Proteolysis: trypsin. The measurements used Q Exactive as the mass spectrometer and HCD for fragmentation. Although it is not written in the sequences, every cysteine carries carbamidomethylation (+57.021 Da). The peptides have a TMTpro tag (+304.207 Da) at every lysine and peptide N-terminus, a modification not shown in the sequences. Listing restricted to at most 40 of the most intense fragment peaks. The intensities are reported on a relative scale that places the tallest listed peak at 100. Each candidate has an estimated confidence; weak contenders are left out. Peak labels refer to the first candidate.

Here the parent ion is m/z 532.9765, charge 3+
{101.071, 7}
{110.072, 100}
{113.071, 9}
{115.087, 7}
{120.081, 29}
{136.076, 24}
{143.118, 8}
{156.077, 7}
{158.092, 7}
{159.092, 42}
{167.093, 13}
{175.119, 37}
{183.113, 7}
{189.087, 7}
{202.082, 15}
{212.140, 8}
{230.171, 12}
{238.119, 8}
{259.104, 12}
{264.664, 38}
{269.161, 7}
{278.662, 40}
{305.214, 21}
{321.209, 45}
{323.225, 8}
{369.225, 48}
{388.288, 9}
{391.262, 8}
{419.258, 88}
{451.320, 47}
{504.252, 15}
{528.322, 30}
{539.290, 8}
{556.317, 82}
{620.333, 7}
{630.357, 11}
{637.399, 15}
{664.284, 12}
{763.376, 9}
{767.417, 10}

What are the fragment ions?
451.32 y1; 637.40 y2; 419.26 b1; 556.32 b2; 278.66 b2^2+; 539.29 b2-17; 391.26 a1; 528.32 a2; 110.07 imm(H); 136.08 imm(Y); 159.09 imm(W); 305.21 intact tag

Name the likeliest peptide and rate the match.
NHIAGYWK
Probability: 0.95
Runners-up: none found

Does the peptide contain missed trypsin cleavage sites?
No.

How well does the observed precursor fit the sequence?
Calc. m/z 532.9763, error +0.5 ppm.